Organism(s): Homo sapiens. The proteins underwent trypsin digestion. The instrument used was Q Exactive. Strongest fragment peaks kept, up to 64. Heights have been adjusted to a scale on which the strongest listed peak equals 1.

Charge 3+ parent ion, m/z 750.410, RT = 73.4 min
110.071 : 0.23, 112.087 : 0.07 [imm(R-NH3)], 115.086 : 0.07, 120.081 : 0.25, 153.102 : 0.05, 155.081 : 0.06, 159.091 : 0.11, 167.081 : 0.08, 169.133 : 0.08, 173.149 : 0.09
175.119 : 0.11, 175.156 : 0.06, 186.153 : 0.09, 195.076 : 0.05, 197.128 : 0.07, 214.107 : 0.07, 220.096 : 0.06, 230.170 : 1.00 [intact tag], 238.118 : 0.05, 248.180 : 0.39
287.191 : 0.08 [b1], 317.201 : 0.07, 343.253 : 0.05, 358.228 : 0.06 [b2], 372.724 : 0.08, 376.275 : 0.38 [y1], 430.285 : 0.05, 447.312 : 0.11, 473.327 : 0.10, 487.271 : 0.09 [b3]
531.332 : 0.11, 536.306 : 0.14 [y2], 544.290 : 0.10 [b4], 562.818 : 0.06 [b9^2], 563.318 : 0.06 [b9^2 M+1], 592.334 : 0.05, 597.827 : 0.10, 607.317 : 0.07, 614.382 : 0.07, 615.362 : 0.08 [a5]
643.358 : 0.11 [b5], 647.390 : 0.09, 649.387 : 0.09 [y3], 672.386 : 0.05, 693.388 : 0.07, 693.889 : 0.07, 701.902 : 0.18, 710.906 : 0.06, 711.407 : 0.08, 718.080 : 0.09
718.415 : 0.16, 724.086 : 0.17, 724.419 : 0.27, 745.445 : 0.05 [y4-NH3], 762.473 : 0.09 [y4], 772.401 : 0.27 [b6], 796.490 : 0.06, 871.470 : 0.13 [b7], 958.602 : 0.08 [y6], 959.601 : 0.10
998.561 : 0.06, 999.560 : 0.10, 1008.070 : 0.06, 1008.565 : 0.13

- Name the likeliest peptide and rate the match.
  {"(tmt)-GAEGVEVPRS(ph)PVLLC(cam)K(tmt)": 0.99}

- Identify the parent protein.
  Actin filament-associated protein 1-like 1 (AFAP1L1, Q8TED9), residues 320 to 335.

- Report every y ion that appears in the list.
  y1, y2, y3, y4 and y6.

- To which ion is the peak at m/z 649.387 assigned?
  The peak at m/z 649.387 belongs to y3, i.e. the last 3 residues (LCK), charge 1+.

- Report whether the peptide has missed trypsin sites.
  1 skipped, after R9.